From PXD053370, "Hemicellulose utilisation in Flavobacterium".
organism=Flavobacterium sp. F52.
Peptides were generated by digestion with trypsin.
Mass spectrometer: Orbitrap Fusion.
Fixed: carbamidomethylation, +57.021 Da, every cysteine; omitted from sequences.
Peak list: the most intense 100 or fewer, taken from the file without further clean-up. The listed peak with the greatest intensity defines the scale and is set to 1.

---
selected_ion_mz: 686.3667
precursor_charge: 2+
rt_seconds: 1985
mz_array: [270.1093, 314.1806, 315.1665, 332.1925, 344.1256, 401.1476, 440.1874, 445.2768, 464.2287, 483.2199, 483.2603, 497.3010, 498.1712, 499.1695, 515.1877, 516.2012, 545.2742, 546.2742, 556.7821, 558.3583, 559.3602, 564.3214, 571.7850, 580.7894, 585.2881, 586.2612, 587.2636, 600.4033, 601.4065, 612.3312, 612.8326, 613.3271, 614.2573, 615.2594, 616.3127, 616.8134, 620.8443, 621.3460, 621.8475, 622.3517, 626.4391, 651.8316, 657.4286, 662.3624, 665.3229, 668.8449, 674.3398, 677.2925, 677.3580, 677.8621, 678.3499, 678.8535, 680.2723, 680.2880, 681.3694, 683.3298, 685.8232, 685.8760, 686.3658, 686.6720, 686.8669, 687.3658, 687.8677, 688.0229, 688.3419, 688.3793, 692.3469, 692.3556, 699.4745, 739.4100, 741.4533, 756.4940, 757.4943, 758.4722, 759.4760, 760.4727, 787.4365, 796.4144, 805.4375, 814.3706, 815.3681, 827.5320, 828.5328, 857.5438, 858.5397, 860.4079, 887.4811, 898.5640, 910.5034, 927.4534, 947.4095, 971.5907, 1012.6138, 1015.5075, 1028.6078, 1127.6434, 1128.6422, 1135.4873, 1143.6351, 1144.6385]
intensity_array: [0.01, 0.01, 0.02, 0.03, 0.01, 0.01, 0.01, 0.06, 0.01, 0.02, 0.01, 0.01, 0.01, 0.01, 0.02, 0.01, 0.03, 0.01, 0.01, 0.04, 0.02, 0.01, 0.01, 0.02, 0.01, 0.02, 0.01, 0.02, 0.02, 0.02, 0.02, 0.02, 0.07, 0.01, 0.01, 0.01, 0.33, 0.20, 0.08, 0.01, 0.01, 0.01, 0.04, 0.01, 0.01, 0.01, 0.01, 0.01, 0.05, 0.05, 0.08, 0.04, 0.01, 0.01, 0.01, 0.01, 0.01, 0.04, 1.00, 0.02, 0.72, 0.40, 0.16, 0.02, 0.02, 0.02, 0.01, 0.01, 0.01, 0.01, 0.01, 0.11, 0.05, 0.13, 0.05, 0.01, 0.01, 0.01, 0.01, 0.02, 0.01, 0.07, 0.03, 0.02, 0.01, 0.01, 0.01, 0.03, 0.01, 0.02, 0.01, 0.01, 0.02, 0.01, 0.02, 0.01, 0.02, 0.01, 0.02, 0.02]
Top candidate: MPDGNVTVILQGK - confident, 99%
Modified residues: none | Formula: C59H102N16O19S | Intensity explained: 78% | Cleavages seen: 10 of 12 | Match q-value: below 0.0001 | Order taken from the database: Q11-K13
Matched peaks: {"270.11": "int. PDG", "314.18": "y3-H2O", "315.17": "y3-NH3", "332.19": "y3", "344.13": "b3", "401.15": "b4", "445.28": "y4", "483.22": "int. PDGNV", "498.17": "b5-NH3", "515.19": "b5", "558.36": "y5", "559.36": "y5 13C", "586.26": "a6", "587.26": "a6 13C", "612.33": "y12-NH3++", "612.83": "y12-NH3++ 13C", "614.26": "b6", "615.26": "b6 13C", "620.84": "y12++", "621.35": "y12++ 13C", "621.85": "y12++ 13C2", "622.35": "y12++ 13C3", "657.43": "y6", "677.36": "precursor-H2O++", "677.86": "precursor-H2O++ 13C", "686.37": "precursor++", "686.87": "precursor++ 13C", "687.37": "precursor++ 13C2", "687.87": "precursor++ 13C3", "741.45": "y7-NH3", "758.47": "y7", "759.48": "y7 13C", "760.47": "y7 13C2", "814.37": "b8", "815.37": "b8 13C", "857.54": "y8", "858.54": "y8 13C", "927.45": "b9", "971.59": "y9", "1028.61": "y10", "1143.64": "y11", "1144.64": "y11 13C"}